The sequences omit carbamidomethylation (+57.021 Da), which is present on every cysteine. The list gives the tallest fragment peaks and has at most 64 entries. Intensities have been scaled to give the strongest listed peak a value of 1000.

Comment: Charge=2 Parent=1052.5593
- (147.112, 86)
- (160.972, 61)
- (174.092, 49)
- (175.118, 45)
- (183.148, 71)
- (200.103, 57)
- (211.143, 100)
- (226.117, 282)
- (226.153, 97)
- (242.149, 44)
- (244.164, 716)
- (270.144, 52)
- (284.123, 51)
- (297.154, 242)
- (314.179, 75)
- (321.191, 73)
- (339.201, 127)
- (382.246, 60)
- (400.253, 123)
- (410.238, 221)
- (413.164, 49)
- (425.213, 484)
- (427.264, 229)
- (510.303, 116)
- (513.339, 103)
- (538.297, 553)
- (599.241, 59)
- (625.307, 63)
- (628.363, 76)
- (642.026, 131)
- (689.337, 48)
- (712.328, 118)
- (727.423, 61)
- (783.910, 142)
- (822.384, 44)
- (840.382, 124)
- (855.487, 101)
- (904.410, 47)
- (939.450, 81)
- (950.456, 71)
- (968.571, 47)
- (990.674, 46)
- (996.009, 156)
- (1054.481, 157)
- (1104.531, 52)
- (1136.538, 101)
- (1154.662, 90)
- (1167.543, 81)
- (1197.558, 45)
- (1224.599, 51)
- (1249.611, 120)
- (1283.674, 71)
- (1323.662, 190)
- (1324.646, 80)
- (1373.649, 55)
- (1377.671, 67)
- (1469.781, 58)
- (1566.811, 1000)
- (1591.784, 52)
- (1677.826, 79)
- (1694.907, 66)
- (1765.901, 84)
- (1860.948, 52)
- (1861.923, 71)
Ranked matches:
- IPQAQPGEEWLQVDLGVPK (99%)
Modified residues: none
Elemental formula: C96H150N24O29
Monoisotopic mass: 2103.1001 Da
Mass error: +1.9 ppm
Backbone bonds with an ion: 15 of 18
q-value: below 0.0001
Protein: Neuropilin (NRP2, A0A8C0MLU9)
Position in protein: 478-496
Species: Canis lupus
Precursor neutral mass: 2103.104 Da
Stretches of unproven order: G7-E9, G16-V17
Fragment ions:
y1+: 147.112
y2+: 244.164
y4+: 400.253
y5+: 513.339
y6+: 628.363
y7+: 727.423
y8+: 855.487
y9+: 968.571
y10+: 1154.662
y13+: 1469.781
y14+: 1566.811
y14++: 783.910
y16+: 1765.901
y18++: 996.009
b2+: 211.143
b3+: 339.201
b4+: 410.238
b5+: 538.297
b9+: 950.456
b10+: 1136.538
b11+: 1249.611
b12+: 1377.671
b14+: 1591.784
b17+: 1860.948
y2-H2O+: 226.153
y4-H2O+: 382.246
y15-NH3+: 1677.826
b3-H2O+: 321.191
a2+: 183.148
a5+: 510.303
int. QA: 200.103
int. PQ: 226.117
int. LQ: 242.149
int. PGE: 284.123
int. PQA: 297.154
int. PGEE: 413.164
int. PQAQ: 425.213
int. PGEEW: 599.241
int. PGEEWL: 712.328

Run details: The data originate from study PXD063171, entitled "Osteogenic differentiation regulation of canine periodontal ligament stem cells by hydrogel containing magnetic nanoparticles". Sample source (organism): Canis lupus lupus. Sample details: material: periodontal ligament stem cells. The protein sample was treated with trypsin for digestion. Analysis was carried out on Q Exactive.